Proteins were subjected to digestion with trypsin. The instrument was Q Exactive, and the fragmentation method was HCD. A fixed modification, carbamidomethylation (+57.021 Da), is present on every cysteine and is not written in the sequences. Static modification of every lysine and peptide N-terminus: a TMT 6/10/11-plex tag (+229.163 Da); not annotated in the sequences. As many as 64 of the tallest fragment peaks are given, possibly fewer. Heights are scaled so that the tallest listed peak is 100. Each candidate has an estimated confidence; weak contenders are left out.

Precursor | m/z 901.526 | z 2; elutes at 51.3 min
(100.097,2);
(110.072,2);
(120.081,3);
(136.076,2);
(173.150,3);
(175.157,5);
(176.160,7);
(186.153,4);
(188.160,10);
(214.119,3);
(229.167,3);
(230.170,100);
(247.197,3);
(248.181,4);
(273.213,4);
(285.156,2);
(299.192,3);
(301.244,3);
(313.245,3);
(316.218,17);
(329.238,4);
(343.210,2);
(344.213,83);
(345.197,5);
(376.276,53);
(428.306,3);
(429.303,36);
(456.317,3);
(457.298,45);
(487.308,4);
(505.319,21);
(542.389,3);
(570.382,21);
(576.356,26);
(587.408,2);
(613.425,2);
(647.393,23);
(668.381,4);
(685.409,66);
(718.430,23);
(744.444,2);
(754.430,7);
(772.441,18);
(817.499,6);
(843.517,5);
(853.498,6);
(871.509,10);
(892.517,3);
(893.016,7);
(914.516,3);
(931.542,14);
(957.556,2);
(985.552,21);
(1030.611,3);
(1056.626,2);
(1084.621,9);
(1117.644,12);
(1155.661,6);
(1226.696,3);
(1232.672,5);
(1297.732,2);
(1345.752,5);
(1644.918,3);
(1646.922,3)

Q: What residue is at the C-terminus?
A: That is lysine (K).

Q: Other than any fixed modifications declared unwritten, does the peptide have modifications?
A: None to report.

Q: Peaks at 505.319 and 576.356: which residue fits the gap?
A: Observed 71.037, residue mass 71.037, matched to alanine (A).

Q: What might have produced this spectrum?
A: NILDSVNVAAAEK
Reliability: secure

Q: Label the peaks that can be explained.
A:
ion	m/z
int. VN	214.12
cleaved tag	230.17
int. NVA	285.16
a1	316.22
b1	344.21
y1	376.28
a2	429.30
b2	457.30
y2-H2O	487.31
y2	505.32
a3	542.39
b3	570.38
y3	576.36
y4	647.39
b4-NH3	668.38
b4	685.41
y5	718.43
a5	744.44
b5-H2O	754.43
b5	772.44
y6	817.50
a6	843.52
b6-H2O	853.50
b6	871.51
precursor-H2O++	892.52
precursor-NH3++	893.02
y7-NH3	914.52
y7	931.54
a7	957.56
b7	985.55
y8	1030.61
a8	1056.63
b8	1084.62
y9	1117.64
b9	1155.66
b10	1226.70
y10	1232.67
b11	1297.73
y11	1345.75

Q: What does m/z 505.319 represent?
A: m/z 505.319: y2, the last 2 residues (EK), charge 1+.

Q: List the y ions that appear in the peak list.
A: y1, y2, y3, y4, y5, y6, y7, y8, y9, y10 and y11.

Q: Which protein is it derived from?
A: Mitofusin-1 (Mfn1, Q811U4), residues 353 to 365.